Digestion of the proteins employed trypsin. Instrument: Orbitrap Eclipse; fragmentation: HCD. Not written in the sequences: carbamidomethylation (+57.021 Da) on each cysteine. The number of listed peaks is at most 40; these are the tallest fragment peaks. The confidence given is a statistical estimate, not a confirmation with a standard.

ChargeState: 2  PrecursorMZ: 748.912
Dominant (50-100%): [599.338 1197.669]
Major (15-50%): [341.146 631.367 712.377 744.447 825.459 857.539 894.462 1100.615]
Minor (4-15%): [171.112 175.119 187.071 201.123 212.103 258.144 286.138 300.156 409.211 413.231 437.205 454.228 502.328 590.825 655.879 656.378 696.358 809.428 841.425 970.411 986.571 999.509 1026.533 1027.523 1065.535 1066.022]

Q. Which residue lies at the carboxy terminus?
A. That is lysine (K).

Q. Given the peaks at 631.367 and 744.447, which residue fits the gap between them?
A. The distance between the peaks is 113.080, which fits the residue mass of leucine or isoleucine (L/I), 113.084.

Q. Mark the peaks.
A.
| m/z | ion |
|---|---|
| 631.367 | y5 |
| 744.447 | y6 +I |
| 986.571 | y8 +EL |
| 1100.615 | y9 +N |
| 1197.669 | y10 +P |
| 599.338 | y10++ |
| 655.879 | y11++ +L |
| 187.071 | b2 +AD |
| 300.156 | b3 +L |
| 258.144 | y2-H2O |
| 590.825 | y10-NH3++ |
| 212.103 | internal-PN |
| 341.146 | internal-PNE |
| 454.228 | internal-LPNE |
| 696.358 | internal-PNELIE |
| 656.378 | y11++ isotope |

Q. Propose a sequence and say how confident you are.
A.
- ADLPNELIELLEK, probability 99%